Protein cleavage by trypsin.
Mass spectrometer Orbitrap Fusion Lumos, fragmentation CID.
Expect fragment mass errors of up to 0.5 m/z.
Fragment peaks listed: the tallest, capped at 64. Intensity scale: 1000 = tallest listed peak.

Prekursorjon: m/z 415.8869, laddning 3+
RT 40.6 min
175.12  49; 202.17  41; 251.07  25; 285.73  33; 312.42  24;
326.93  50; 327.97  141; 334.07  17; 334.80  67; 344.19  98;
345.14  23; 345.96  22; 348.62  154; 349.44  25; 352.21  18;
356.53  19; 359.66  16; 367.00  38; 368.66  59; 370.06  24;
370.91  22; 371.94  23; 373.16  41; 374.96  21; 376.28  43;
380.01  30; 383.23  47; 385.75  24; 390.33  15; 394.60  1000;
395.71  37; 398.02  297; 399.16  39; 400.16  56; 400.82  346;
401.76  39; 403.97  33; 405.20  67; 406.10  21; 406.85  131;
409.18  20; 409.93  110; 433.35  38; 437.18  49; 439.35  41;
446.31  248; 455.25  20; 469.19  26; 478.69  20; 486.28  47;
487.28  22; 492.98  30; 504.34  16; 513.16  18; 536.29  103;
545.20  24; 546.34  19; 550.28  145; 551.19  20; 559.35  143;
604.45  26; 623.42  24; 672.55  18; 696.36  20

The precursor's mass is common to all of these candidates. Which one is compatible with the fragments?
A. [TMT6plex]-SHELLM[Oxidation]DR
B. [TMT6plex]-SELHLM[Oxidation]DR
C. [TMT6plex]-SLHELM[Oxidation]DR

Choose B, [TMT6plex]-SELHLM[Oxidation]DR.

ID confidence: high, 98%
Peak labels:
y1 175.12
y5^2+ 344.19
b4^2+ 348.62
y6^2+ 400.82
b5^2+ 405.20
p-H2O^3+ 409.93
y3 437.18
b2 446.31
b7^2+ 536.29
y4 550.28
y4 isotope 551.19
b3 559.35
b4 696.36